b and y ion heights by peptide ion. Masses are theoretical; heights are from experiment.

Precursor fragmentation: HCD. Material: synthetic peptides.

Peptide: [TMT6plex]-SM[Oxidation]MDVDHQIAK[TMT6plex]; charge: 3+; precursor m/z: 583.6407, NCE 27
(376.2757 | 27) = y1
(413.2608 | 27) = y5²⁺
(447.3128 | 73) = y2
(520.3085 | 27) = y7²⁺
(531.2333 | 36) = b7²⁺
(560.3969 | 73) = y3
(595.2626 | 100) = b8²⁺
(651.8046 | 36) = b9²⁺
(687.3232 | 9) = b10²⁺
(688.4555 | 27) = y4
(710.3051 | 18) = b4
(924.4005 | 27) = b6

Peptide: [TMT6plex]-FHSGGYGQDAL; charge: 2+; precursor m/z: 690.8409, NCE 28
(132.1019 | 1) = y1
(203.1390 | 2) = y2
(318.1660 | 1) = y3
(358.1899 | 3) = b5²⁺
(377.2386 | 2) = b1
(439.7216 | 5) = b6²⁺
(468.2323 | 7) = b7²⁺
(503.2460 | 1) = y5
(514.2975 | 6) = b2
(532.2616 | 18) = b8²⁺
(589.7750 | 100) = b9²⁺
(601.3296 | 3) = b3
(625.2936 | 38) = b10²⁺
(658.3510 | 4) = b4
(715.3725 | 4) = b5
(878.4358 | 5) = b6
(935.4573 | 3) = b7
(1063.5159 | 2) = b8

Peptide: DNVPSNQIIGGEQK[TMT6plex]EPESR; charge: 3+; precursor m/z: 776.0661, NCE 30
(175.1190 | 8) = y1
(230.0771 | 87) = b2
(262.1510 | 13) = y2
(329.1456 | 7) = b3
(487.7770 | 1) = y6²⁺
(488.2463 | 15) = y4
(551.8063 | 4) = y7²⁺
(616.3276 | 2) = y8²⁺
(617.2889 | 3) = y5
(644.8384 | 5) = y9²⁺
(673.3491 | 39) = y10²⁺
(729.8911 | 47) = y11²⁺
(786.4332 | 25) = y12²⁺
(850.4625 | 11) = y13²⁺
(907.4839 | 12) = y14²⁺
(950.9999 | 19) = y15²⁺
(981.5000 | 2) = b9
(999.5263 | 100) = y16²⁺
(1049.0605 | 2) = y17²⁺
(1102.6053 | 2) = y7
(1288.6694 | 1) = y9
(1345.6909 | 5) = y10
(1458.7750 | 3) = y11

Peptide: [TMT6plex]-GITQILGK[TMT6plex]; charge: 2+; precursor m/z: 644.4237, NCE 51
(287.1917 | 100) = b1
(376.2757 | 16) = y1
(400.2757 | 48) = b2
(433.2972 | 29) = y2
(501.3234 | 39) = b3
(546.3813 | 19) = y3
(629.3820 | 57) = b4
(659.4653 | 7) = y4
(742.4661 | 9) = b5

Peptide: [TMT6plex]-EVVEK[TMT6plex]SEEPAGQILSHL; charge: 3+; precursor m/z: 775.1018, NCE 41
(269.1608 | 78) = y2
(356.1928 | 26) = y3
(359.2128 | 39) = b1
(458.2812 | 26) = b2
(469.2769 | 7) = y4
(522.3287 | 14) = b5²⁺
(557.3496 | 24) = b3
(565.8447 | 14) = b6²⁺
(582.3610 | 2) = y5
(630.3660 | 38) = b7²⁺
(686.3922 | 22) = b4
(694.8873 | 100) = b8²⁺
(743.4137 | 15) = b9²⁺
(767.4410 | 2) = y7
(778.9323 | 22) = b10²⁺
(807.4430 | 35) = b11²⁺
(871.4723 | 48) = b12²⁺
(928.0143 | 4) = b13²⁺
(984.5563 | 3) = b14²⁺
(1043.6501 | 3) = b5
(1259.7247 | 3) = b7
(1388.7673 | 8) = b8

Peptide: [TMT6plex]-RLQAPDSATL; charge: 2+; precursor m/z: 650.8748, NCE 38
(132.1019 | 9) = y1
(233.1496 | 20) = y2
(386.2713 | 8) = b1
(398.2556 | 5) = b5²⁺
(455.7690 | 100) = b6²⁺
(499.2850 | 45) = b7²⁺
(499.3554 | 3) = b2
(534.8036 | 31) = b8²⁺
(585.3275 | 20) = b9²⁺
(603.2985 | 2) = y6
(627.4139 | 4) = b3
(698.4510 | 8) = b4
(910.5308 | 14) = b6
(997.5628 | 7) = b7
(1068.6000 | 9) = b8

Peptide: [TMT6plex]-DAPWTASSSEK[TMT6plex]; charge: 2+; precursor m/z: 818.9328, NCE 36
(345.1971 | 100) = b1
(376.2757 | 47) = y1
(416.2343 | 100) = b2
(505.3183 | 13) = y2
(513.2870 | 16) = b3
(592.3503 | 20) = y3
(611.3193 | 4) = y9²⁺
(679.3824 | 24) = y4
(699.3663 | 22) = b4
(766.4144 | 40) = y5
(800.4140 | 22) = b5
(837.4515 | 38) = y6
(871.4511 | 18) = b6
(938.4992 | 40) = y7
(958.4832 | 9) = b7
(1045.5151 | 4) = b8
(1124.5785 | 13) = y8
(1132.5472 | 2) = b9
(1221.6312 | 67) = y9
(1261.5898 | 9) = b10
(1292.6685 | 27) = y10

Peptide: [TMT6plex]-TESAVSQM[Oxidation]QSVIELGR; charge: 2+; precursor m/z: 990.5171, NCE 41
(175.1190 | 42) = y1
(232.1404 | 17) = y2
(331.2179 | 36) = b1
(345.2245 | 52) = y3
(460.2605 | 56) = b2
(474.2671 | 14) = y4
(547.2925 | 61) = b3
(587.3511 | 16) = y5
(618.3297 | 100) = b4
(686.4196 | 14) = y6
(717.3980 | 82) = b5
(773.4516 | 15) = y7
(804.4301 | 37) = b6
(901.5101 | 16) = y8
(932.4886 | 29) = b7
(1079.5240 | 3) = b8

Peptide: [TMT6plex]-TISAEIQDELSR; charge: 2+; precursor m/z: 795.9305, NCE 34
(175.1190 | 36) = y1
(262.1510 | 8) = y2
(331.2179 | 55) = b1
(375.2350 | 31) = y3
(444.3019 | 38) = b2
(504.2776 | 100) = y4
(531.3340 | 26) = b3
(602.3711 | 18) = b4
(619.3046 | 9) = y5
(731.4137 | 65) = b5
(747.3632 | 8) = y6
(844.4977 | 37) = b6
(860.4472 | 27) = y7
(972.5563 | 13) = b7
(989.4898 | 11) = y8
(1060.5270 | 18) = y9
(1087.5833 | 56) = b8
(1147.5590 | 48) = y10
(1216.6259 | 23) = b9
(1260.6431 | 34) = y11
(1329.7100 | 11) = b10
(1416.7419 | 10) = b11